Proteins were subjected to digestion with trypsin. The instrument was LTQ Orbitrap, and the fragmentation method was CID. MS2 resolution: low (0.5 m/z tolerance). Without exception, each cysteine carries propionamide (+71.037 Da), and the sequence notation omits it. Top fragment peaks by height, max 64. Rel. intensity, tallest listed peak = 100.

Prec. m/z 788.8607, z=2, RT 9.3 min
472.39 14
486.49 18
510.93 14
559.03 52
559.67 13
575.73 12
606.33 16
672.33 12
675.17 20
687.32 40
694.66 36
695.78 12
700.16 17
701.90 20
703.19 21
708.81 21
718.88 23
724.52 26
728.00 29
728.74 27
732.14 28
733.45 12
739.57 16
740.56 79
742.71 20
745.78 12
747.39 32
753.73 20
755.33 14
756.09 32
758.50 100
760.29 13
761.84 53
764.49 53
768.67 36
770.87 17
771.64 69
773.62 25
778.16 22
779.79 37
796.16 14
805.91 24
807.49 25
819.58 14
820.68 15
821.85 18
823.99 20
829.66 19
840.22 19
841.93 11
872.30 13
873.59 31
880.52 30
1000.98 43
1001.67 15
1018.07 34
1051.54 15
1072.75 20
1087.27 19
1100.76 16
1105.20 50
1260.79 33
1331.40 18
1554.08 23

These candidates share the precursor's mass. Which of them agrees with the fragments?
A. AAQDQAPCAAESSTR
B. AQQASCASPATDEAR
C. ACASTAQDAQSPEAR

Answer: C
Number of matched b and y ions: 1 for A, 4 for B and 13 for C.

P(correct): 0.90
Assignments: y7 at 758.50 | y5 at 559.03 | b11 at 1105.20 | y6 at 687.32 | precursor-H2O 2+ at 779.79 | b10 at 1018.07 | y12 at 1260.79 | y8 at 873.59 | b11-H2O at 1087.27 | y13 or b13 at 1331.40 | b9-H2O at 872.30